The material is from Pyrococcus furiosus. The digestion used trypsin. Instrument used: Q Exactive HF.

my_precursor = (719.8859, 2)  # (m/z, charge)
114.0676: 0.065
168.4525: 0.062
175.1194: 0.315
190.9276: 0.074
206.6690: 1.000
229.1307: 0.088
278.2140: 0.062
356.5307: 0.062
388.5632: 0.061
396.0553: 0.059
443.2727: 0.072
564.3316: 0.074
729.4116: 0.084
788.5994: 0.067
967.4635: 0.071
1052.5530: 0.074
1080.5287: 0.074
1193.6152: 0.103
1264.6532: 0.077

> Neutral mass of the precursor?
1437.757 Da = 2 × (m/z − 1.00728).

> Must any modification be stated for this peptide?
Yes, report cyclisation to pyroglutamate on the N-terminus.

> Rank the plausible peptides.
[Gln->pyro-Glu]-QAEIEREQLLAR
Estimated probability: 0.99

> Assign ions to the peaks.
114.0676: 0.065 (unknown)
168.4525: 0.062 (unknown)
175.1194: 0.315 (y1)
190.9276: 0.074 (unknown)
206.6690: 1.000 (unknown)
229.1307: 0.088 (y2-NH3)
278.2140: 0.062 (unknown)
356.5307: 0.062 (unknown)
388.5632: 0.061 (unknown)
396.0553: 0.059 (unknown)
443.2727: 0.072 (y7++)
564.3316: 0.074 (y9++)
729.4116: 0.084 (y6)
788.5994: 0.067 (unknown)
967.4635: 0.071 (b8)
1052.5530: 0.074 (unknown)
1080.5287: 0.074 (b9)
1193.6152: 0.103 (b10)
1264.6532: 0.077 (b11)

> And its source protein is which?
Small ribosomal subunit protein uS4 (rps4, P61993), residues 65 to 76.

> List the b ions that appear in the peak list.
b8, b9, b10 and b11.